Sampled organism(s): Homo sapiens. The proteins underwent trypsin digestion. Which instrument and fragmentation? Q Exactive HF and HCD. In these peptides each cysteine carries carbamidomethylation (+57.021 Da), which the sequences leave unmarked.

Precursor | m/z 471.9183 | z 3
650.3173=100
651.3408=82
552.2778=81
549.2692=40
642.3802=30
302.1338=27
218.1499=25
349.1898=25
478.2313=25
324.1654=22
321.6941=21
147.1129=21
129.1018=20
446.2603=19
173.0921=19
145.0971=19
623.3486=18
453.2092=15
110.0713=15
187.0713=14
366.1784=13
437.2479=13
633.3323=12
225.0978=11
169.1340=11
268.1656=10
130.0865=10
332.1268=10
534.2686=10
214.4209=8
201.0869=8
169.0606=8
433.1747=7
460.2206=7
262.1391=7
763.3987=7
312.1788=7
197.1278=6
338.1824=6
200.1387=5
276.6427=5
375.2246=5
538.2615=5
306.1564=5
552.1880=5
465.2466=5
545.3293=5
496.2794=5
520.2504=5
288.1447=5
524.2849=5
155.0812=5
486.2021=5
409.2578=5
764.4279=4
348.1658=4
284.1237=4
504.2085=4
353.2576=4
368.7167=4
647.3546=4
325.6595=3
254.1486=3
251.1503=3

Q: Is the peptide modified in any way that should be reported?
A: No, there is none to report.

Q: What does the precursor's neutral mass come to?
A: 1412.733 Da, from (m/z − 1.00728) × 3.

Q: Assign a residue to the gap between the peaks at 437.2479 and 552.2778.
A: Gap of 115.0299 observed, consistent with residue mass 115.0269 for aspartate (D).

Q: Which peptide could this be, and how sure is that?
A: VSHIDVITAEMAK, confident

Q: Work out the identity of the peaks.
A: 147.1129: y1, 218.1499: y2, 349.1898: y3, 478.2313: y4, 549.2692: y5, 650.3173: y6, 325.6595: y6++, 763.3987: y7, 324.1654: b3, 437.2479: b4, 552.2778: b5, 276.6427: b5++, 651.3408: b6, 764.4279: b7, 129.1018: y1-H2O, 130.0865: y1-NH3, 200.1387: y2-H2O, 460.2206: y4-H2O, 306.1564: b3-H2O, 534.2686: b5-H2O, 633.3323: b6-H2O, 409.2578: a4, 524.2849: a5, 623.3486: a6, 145.0971: internal-TA-CO, 155.0812: internal-TA-H2O, 173.0921: internal-TA, 201.0869: internal-AE, 225.0978: internal-SH, 251.1503: internal-HI, 284.1237: internal-TAE-H2O, 302.1338: internal-TAE, 332.1268: internal-AEM, 338.1824: internal-SHI, 366.1784: internal-HID, 433.1747: internal-TAEM, 453.2092: internal-SHID, 465.2466: internal-HIDV, 110.0713: H immonium